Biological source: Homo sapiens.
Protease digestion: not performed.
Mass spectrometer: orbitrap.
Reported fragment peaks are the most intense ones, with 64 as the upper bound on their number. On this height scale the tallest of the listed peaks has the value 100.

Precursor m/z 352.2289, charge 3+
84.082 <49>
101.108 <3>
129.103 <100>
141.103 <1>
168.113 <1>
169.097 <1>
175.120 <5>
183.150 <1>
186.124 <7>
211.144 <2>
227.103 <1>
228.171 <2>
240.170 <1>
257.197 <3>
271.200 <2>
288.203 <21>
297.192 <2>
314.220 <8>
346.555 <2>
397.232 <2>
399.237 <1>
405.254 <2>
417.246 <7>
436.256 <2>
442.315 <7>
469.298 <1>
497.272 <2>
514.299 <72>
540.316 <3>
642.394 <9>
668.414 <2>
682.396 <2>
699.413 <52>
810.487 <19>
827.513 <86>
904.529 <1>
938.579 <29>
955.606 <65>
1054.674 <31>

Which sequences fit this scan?
  VKKGKPELR (confidence 0.99)

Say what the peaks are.
y1 175.120
y2 288.203
y3 417.246
y4 514.299
y5 642.394
y6 699.413
y7 827.513
y8 955.606
b2 228.171
y3-H2O 399.237
y4-NH3 497.272
y6-NH3 682.396
y7-NH3 810.487
y7-H2O++ 405.254
y8-NH3 938.579
y8-H2O++ 469.298
b2-NH3 211.144
prec-NH3+++ 346.555
prec 1054.674
int(KG) 186.124
int(PE) 227.103
int(KK) 257.197
int(KKG) 314.220
int(KKGK) 442.315
K-NH3 immonium 84.082
K immonium 101.108

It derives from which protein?
Large ribosomal subunit protein uL14 (RPL23, P62829), residues 65 to 73.

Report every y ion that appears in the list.
y1, y2, y3, y4, y5, y6, y7 and y8.

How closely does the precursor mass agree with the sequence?
Theoretical m/z = 352.2292, thus error = -0.9 ppm.

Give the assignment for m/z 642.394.
You are looking at y5 at m/z 642.394, which corresponds to the last 5 residues (KPELR), charge 1+.